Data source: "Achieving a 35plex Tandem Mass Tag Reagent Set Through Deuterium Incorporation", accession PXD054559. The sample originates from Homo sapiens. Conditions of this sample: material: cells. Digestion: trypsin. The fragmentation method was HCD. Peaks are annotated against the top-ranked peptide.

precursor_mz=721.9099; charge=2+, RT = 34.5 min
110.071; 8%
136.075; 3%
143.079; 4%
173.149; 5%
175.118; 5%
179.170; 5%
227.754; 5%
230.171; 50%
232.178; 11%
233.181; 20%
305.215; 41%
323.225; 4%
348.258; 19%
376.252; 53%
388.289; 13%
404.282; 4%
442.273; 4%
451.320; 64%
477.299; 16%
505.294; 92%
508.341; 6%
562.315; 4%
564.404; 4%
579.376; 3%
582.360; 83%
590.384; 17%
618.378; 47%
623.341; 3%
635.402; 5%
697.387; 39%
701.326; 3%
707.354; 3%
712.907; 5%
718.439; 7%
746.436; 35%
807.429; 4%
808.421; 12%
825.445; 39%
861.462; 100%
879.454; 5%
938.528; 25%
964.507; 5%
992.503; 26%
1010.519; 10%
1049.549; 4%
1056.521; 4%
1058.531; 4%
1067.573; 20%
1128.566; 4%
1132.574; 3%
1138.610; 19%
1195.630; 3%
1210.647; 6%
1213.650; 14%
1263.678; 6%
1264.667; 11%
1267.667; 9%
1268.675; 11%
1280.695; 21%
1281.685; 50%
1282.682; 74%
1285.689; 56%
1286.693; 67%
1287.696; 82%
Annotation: 451.32: y1 | 582.36: y2 | 697.39: y3 | 825.45: y4 | 938.53: y5 | 1067.57: y6 | 376.25: b1 | 505.29: b2 | 618.38: b3 | 746.44: b4 | 861.46: b5 | 992.50: b6 | 807.43: y4-H2O | 808.42: y4-NH3 | 348.26: a1 | 477.30: a2 | 590.38: a3 | 718.44: a4 | 964.51: a6 | 712.91: prec-H2O++ | 305.22: whole tag
Leading candidate: [+304.2071]-AEIQDMK[+304.2071]
Certainty: 99%
Elemental formula: C50[13C]14H109N11[15N]4O19S
Mass error: -3.0 ppm
Matched intensity: 54%
Bonds covered: 6 of 6
Protein: Guided entry of tail-anchored proteins factor 1 (GET1, O00258)
Location: 51-57
Observed mass: 1441.805 Da
Order not shown by the fragments: none